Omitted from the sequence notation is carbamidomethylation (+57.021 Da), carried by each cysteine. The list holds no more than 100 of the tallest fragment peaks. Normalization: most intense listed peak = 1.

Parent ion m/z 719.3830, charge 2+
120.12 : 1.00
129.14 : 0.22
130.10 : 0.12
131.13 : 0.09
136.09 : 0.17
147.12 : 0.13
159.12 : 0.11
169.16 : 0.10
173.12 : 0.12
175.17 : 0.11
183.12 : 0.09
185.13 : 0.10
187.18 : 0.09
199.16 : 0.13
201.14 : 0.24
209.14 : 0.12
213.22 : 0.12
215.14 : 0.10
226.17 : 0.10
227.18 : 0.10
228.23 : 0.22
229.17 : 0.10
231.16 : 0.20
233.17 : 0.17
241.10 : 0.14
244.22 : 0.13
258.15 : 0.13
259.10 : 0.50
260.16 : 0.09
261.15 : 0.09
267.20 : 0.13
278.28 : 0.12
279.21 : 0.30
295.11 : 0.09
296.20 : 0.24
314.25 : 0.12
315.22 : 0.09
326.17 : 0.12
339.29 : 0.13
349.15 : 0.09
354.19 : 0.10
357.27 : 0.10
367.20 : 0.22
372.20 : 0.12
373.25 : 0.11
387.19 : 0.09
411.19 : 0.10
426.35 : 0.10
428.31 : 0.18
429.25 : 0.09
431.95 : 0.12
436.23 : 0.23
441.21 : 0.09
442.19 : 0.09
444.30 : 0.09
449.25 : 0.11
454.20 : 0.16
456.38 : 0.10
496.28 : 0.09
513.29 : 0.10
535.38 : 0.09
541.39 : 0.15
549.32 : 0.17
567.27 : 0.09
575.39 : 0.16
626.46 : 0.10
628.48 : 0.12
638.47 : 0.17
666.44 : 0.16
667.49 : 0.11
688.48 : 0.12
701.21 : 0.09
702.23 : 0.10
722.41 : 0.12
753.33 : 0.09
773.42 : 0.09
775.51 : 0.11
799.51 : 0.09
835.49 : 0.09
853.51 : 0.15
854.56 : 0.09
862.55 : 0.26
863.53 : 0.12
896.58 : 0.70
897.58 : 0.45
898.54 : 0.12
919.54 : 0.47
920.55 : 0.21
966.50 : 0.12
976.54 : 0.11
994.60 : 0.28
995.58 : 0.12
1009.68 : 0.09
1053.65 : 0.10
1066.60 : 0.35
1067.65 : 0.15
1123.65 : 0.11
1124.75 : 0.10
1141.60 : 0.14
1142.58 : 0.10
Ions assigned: 279.21 y(2)+ +FL, 426.35 y(3)+ +F, 853.51 y(7)+, 966.50 y(8)+ +L, 1053.65 y(9)+ +S, 227.18 b(2)+ +EP, 314.25 b(3)+ +S, 209.14 b(2)-H2O+, 296.20 b(3)-H2O+, 367.20 b(4)-H2O+, 454.20 b(5)-H2O+, 567.27 b(6)-H2O+, 753.33 b(8)-H2O+, 994.60 b(10)-H2O+, 1141.60 b(11)-H2O+, 199.16 a(2)+, 357.27 a(4)+, 444.30 a(5)+, 120.12 imm. F, 854.56 y(7)+ isotope, 995.58 b(10)-H2O+ isotope
Top hit: EPSASLADKLFFL
Confidence in the match: near certain
Lower-ranked matches: none
Modifications: none | Molecular formula: C68H104N14O20 | Calculated monoisotopic mass: 1436.7551 Da | Intensity explained: 25% | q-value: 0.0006 | From protein: Piwi-like protein 1 (A0A913WYK3) | Location: 857-869 | Organism: Exaiptasia diaphana | Neutral mass: 1436.751 Da | Residues whose order the peaks leave open: E1-P2, A7-L10, F12-L13

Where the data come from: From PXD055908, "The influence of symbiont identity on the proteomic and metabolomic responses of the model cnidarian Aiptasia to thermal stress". Derived from Exaiptasia diaphana. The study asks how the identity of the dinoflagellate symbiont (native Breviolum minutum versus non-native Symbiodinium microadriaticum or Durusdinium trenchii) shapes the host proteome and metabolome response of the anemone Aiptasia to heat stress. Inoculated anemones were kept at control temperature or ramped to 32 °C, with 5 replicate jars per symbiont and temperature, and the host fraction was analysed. The peptides come from proteins digested with trypsin. How were the spectra acquired? On Orbitrap Fusion Lumos, using HCD. Fragment masses are of low resolution, good to about 0.5 m/z.